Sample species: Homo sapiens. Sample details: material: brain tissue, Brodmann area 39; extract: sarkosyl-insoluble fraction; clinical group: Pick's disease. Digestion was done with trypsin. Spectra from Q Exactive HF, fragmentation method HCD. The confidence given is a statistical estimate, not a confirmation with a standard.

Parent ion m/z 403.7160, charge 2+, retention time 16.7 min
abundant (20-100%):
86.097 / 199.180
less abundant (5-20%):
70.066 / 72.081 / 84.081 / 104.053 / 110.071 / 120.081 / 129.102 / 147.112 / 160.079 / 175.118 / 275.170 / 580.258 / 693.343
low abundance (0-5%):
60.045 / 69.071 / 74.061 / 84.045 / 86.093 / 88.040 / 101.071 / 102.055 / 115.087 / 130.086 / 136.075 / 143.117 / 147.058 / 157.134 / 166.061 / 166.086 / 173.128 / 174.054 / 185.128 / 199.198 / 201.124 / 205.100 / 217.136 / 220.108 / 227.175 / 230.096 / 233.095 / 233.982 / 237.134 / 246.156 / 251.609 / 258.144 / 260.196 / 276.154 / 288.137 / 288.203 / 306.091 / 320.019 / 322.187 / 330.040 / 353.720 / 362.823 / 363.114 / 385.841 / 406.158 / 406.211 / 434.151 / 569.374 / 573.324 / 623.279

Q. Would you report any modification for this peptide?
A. Yes, this peptide carries propionamide on C3.

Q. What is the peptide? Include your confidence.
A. {"IIC(pam)MGAK": 0.99}

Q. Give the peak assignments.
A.
immonium K-NH3 84.081
immonium L/I 86.097
immonium M 104.053
y_1-H2O 129.102
y_1-NH3 130.086
y_1 147.112
a_2 199.180
y_2-NH3 201.124
b_2 227.175
y_3-NH3 258.144
y_3 275.170
internal IC(pam) 288.137
internal C(pam)M 306.091
internal C(pam)MG 363.114
y_4 406.211
internal C(pam)MGA 434.151
y_5 580.258
y_6 693.343

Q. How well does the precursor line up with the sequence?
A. theoretical_mz=403.7168; error=-1.9 ppm.

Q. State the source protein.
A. Gamma-glutamylcyclotransferase (GGCT, O75223), residues 142 to 148.